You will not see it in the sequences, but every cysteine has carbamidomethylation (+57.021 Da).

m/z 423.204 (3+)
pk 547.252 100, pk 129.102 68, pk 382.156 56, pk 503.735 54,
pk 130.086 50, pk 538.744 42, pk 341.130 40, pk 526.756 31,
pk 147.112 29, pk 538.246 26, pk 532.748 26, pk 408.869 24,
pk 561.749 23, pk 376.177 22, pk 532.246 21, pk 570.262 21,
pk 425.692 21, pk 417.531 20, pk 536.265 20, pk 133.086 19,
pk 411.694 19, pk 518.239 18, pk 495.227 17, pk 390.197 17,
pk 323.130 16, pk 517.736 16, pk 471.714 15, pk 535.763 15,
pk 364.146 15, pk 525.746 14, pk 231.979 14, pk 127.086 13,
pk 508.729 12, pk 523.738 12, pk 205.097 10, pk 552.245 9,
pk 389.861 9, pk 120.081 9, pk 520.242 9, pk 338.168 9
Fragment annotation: 147.112: y1 | 129.102: y1-H2O | 130.086: y1-NH3 | 552.245: b10-H2O++ | 417.531: prec-NH3+++
Peptide matches:
- TVNSTRETPPK with a potassium ion in place of a proton (+37.956 Da); the site is not settled: very weak, 30%
- none of these: moderate, 70%
Neutral mass: 1266.590 Da

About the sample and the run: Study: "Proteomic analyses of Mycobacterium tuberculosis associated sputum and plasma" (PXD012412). The study covers Mycobacterium tuberculosis and Homo sapiens. Conditions of this sample: material: blood plasma; extract: FASP tryptic digest. The peptides come from proteins digested with trypsin. Precursors were fragmented using HCD; instrument: Q Exactive.